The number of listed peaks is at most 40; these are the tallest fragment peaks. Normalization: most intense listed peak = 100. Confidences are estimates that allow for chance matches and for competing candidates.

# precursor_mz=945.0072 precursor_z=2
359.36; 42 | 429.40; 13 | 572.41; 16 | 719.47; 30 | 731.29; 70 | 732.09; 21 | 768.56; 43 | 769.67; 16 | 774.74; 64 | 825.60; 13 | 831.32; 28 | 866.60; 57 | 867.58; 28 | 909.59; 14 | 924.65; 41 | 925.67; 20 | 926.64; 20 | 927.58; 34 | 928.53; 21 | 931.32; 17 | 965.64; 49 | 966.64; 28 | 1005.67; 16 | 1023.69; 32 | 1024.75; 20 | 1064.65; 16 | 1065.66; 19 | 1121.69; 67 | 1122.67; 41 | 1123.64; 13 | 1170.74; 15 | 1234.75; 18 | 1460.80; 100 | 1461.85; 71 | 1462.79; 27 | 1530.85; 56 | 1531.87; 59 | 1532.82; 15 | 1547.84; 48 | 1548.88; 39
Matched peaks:
* 359.36 = y3
* 572.41 = y5
* 719.47 = y6
* 866.60 = y7
* 965.64 = y8
* 1064.65 = y9
* 1121.69 = y10
* 1234.75 = y11
* 1460.80 = y13
* 731.29 = y13++
* 1547.84 = y14
* 774.74 = y14++
* 831.32 = y15++
* 429.40 = b4
* 768.56 = b7
* 825.60 = b8
* 924.65 = b9
* 1023.69 = b10
* 1170.74 = b11
* 1530.85 = b14
* 1005.67 = b10-H2O
* 769.67 = b7 isotope
* 867.58 = y7 isotope
* 925.67 = b9 isotope
* 966.64 = y8 isotope
* 1024.75 = b10 isotope
* 1122.67 = y10 isotope
* 1461.85 = y13 isotope
* 1531.87 = b14 isotope
* 1548.88 = y14 isotope
Likeliest peptide: N[+0.9840]LISPELGVVFFNVPDK
Confidence in the match: 0.55
Competing matches: none in contention
Neutral mass: 1888.000 Da

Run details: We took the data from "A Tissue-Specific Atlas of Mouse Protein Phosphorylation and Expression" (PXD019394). Taxon: Mus musculus. Conditions of this sample: run type: fraction series; material: brain; extract: whole proteome, in-gel tryptic digest; fraction: 1. Enzymatic digestion was performed using trypsin. Acquisition: CID on LTQ Orbitrap. The fragment scans are low resolution (about ±0.5 m/z).